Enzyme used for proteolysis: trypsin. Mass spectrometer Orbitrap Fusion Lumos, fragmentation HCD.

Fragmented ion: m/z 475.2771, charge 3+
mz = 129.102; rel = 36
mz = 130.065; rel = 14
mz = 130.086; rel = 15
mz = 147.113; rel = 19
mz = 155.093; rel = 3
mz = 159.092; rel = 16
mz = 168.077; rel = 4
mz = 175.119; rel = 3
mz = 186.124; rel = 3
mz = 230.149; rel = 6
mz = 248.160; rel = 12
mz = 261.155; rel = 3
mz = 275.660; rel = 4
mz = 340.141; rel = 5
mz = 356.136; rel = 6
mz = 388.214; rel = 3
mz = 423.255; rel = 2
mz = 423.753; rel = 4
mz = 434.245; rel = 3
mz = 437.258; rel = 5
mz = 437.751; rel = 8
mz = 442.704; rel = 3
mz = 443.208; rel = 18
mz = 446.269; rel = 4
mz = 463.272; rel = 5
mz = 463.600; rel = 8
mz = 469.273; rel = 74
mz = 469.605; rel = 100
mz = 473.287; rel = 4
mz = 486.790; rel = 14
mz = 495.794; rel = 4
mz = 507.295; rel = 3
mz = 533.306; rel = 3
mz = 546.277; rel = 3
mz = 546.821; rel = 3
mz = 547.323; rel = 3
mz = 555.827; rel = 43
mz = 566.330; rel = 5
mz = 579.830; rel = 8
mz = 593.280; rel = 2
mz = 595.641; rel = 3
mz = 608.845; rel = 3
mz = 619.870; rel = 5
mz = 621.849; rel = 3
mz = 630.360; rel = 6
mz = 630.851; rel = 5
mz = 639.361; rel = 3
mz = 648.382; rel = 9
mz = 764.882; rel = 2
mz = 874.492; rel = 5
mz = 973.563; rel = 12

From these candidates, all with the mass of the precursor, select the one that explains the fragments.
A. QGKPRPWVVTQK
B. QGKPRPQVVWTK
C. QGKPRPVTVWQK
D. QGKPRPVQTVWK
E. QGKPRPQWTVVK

B, QGKPRPQVVWTK. Number of matched b and y ions: 6 for A, 10 for B, 6 for C, 8 for D and 6 for E.

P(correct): 99%
Identified fragments: {"469.605": "prec-NH3+++", "469.273": "prec-H2O+++", "555.827": "y9++", "129.102": "y1-H2O", "147.113": "y1", "159.092": "immonium W", "130.086": "y1-NH3", "486.790": "b9-H2O++", "248.160": "y2", "973.563": "b9-NH3", "648.382": "y11++", "579.830": "b10-H2O++", "437.751": "b8-NH3++", "230.149": "y2-H2O", "630.360": "b11-H2O++", "619.870": "y10++", "437.258": "b8-H2O++", "630.851": "b11-NH3++", "874.492": "b8-NH3", "495.794": "b9++", "168.077": "b2-H2O", "275.660": "b5-NH3++", "639.361": "b11++", "533.306": "y4", "186.124": "GK internal", "547.323": "y9-H2O++ iso1", "507.295": "y8++", "434.245": "y3", "546.821": "y9-H2O++", "388.214": "b7-NH3++"}